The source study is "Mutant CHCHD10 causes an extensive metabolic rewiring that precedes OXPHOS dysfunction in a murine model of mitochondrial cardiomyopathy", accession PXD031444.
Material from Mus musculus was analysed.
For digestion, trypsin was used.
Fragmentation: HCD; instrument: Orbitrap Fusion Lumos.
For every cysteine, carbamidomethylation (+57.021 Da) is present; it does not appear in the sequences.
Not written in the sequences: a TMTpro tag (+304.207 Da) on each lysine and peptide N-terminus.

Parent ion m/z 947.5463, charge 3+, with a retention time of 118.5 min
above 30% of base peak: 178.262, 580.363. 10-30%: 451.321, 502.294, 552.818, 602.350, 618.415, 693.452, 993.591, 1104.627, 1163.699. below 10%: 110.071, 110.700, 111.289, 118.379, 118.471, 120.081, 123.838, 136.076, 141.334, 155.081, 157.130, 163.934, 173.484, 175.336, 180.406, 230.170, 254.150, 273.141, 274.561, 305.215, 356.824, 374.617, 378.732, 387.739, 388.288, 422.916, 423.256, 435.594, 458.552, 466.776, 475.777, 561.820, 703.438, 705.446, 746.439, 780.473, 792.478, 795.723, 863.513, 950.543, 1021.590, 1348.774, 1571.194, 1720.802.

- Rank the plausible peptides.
  1) SLLSSASATVATVGQGISNVIEK - 99%

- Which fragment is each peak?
  whole tag 305.215, y1+ 451.321, y2+ 580.363, b3+ 618.415, y3+ 693.452, b4+ 705.446, b5+ 792.478, b6+ 863.513, b7+ 950.543, y6+ 993.591, b8+ 1021.590, b9-H2O+ 1104.627, y8+ 1163.699, y10+ 1348.774

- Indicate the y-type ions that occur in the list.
  y1, y2, y3, y6, y8 and y10.

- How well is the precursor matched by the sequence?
  Compared with the calculated m/z (947.5457), the error amounts to +0.7 ppm.